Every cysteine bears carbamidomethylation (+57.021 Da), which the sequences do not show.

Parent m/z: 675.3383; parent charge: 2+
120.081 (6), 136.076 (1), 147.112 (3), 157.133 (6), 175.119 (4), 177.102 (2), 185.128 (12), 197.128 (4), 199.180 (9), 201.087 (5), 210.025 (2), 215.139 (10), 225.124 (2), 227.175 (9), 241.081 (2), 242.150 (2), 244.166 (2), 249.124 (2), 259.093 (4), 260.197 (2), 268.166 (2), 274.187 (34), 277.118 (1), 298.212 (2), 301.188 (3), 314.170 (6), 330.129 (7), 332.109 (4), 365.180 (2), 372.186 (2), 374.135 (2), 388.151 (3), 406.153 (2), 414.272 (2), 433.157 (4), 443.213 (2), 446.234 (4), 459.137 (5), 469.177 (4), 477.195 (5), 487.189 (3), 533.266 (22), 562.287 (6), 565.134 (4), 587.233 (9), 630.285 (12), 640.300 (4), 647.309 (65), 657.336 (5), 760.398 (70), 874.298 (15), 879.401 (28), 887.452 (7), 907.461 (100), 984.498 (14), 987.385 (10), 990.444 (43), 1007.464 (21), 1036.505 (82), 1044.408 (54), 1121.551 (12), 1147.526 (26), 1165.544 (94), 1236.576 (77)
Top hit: IAEEFLNSGDVR, 99%
Modifications: none; Precursor error: -0.2 ppm; Explained intensity: 67%; Cleavages seen: 10 of 11; Protein match: MI domain-containing protein (PPAR00522_LOCUS18291, A0A7S0VHJ9); Observed mass: 1348.662 Da
Fragment matches: y8 (907.461); y10 (1165.544); y9 (1036.505); y11 (1236.576); y7 (760.398); y6 (647.309); y2 (274.187); y10-H2O (1147.526); y5 (533.266); y6-NH3 (630.285); b2 (185.128); internal-AEE (330.129); immonium F (120.081); b3 (314.170); a2 (157.133); internal-AEEF (477.195); internal-AE (201.087); y1 (175.119); internal-EE (259.093); y4 (446.234); b4 (443.213); internal-EF-CO (249.124); internal-EE-H2O (241.081); y3-NH3 (372.186); internal-EF (277.118)

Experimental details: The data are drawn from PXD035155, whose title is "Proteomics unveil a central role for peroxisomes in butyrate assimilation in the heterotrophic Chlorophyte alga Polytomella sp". The sample was obtained from Polytomella sp. SAG 198.80. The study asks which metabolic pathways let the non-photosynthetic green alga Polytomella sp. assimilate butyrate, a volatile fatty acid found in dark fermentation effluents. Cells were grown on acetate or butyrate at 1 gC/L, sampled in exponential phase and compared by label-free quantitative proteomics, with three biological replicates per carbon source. Experimental condition: strain: SAG 198.80; material: cells; medium: HAP medium with acetate (1 gC/L); time: exponential growth phase. Proteolysis was carried out with trypsin. Measurements were performed with Q Exactive HF as the instrument.